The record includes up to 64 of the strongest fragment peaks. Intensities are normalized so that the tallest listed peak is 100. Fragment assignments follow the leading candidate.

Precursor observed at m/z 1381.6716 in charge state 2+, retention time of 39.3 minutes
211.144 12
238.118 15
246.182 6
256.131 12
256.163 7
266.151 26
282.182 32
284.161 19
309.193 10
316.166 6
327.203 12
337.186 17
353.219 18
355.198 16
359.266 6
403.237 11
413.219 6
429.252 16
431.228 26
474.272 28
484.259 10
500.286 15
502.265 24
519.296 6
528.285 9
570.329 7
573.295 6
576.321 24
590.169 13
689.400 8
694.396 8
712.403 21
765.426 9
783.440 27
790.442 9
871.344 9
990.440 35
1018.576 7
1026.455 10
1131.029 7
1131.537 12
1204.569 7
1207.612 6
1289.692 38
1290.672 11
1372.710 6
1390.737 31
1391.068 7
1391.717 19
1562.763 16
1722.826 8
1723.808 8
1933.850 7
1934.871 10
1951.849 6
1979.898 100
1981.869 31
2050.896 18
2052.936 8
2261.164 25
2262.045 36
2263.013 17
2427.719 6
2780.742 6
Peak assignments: internal-PL at 211.144, b(3)-H2O at 238.118, y(2) at 246.182, b(3) at 256.131, internal-PSV-H2O at 266.151, internal-PLA at 282.182, internal-PSV at 284.161, a(4) at 327.203, b(4)-H2O at 337.186, b(4) at 355.198, y(3) at 359.266, internal-FPLA at 429.252, internal-PSVF at 431.228, a(5) at 474.272, b(5)-H2O at 484.259, b(5) at 502.265, y(4) at 519.296, internal-PSVFP at 528.285, y(5) at 576.321, internal-PC(+57.02)C(+57.02)GD at 590.169, y(6) at 689.400, b(7)-H2O at 694.396, b(7) at 712.403, b(8)-H2O at 765.426, b(8) at 783.440, y(7) at 790.442, y(18)^2 at 990.440, y(9) at 1018.576, y(21)^2 at 1131.029, y(21)^2 isotope at 1131.537, y(22)^2 at 1204.569, y(12) at 1289.692, y(13)-H2O at 1372.710, y(13) at 1390.737, y(15) at 1562.763, y(16) at 1722.826, y(18) at 1979.898, y(19) at 2050.896
Peptide: APSVFPLAPC(+57.02)C(+57.02)GDTPSST(+27.99)VTLGC(+57.02)LVK
Estimated confidence: 0.60
Lower-ranked matches: APSVFPLAPC(+57.02)C(+57.02)GDTPSS(+27.99)TVTLGC(+57.02)LVK, 0.10; APSVFPLAPC(+57.02)C(+57.02)GDTPS(+27.99)STVTLGC(+57.02)LVK, 0.10
Localization is not certain.
Observed mass: 2761.329 Da

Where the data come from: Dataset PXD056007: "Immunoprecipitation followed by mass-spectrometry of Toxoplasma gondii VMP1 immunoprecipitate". This sample is of Toxoplasma gondii RH origin. The sample: strain: RH TIR1; material: tachyzoites grown in human foreskin fibroblasts; genotype: VMP1 auxin-inducible degron, HA-tagged; treatment: no auxin (IAA); time: 48 h post-infection; extract: anti-HA immunoprecipitate. The sample was digested using trypsin. Acquisition: HCD on Q Exactive HF.